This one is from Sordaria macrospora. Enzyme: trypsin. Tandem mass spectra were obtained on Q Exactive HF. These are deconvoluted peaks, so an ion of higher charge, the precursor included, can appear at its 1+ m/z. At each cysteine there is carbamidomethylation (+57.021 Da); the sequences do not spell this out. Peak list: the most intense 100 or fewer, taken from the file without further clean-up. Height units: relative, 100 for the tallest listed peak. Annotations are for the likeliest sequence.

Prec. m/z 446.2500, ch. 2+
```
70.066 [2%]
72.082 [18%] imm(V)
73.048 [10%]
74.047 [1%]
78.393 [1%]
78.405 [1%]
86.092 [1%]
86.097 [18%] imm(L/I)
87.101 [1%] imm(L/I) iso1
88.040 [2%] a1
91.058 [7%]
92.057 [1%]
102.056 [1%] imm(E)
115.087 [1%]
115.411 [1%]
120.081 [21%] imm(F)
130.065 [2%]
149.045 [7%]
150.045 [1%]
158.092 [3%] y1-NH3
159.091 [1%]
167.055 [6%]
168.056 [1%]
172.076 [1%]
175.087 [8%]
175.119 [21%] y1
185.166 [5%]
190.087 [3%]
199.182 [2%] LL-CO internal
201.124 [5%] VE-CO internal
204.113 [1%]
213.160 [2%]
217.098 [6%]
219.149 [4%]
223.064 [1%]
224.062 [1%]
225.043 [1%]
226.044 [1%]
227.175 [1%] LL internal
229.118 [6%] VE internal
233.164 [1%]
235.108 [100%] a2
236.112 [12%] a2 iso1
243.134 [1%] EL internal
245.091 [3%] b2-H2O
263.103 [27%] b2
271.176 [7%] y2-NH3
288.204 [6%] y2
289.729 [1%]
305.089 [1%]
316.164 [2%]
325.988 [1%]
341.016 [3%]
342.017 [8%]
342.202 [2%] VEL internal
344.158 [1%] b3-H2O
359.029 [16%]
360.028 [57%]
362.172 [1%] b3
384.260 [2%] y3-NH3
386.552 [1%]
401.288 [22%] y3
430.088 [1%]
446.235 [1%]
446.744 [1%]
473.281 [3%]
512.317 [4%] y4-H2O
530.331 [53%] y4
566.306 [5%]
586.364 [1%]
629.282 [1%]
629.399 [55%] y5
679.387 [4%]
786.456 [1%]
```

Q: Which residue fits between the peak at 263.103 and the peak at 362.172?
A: Observed difference: 99.069. Matching residue: valine (V). Residue mass: 99.068.

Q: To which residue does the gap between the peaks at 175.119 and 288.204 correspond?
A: Taking the difference yields 113.085, in agreement with leucine or isoleucine (L/I), residue mass 113.084.

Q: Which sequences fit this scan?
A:
1. DFVELLR	0.99

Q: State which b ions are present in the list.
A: b2 and b3.

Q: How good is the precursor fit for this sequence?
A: A theoretical m/z of 446.2504 puts the error at -0.8 ppm.

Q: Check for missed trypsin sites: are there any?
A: Count: 0.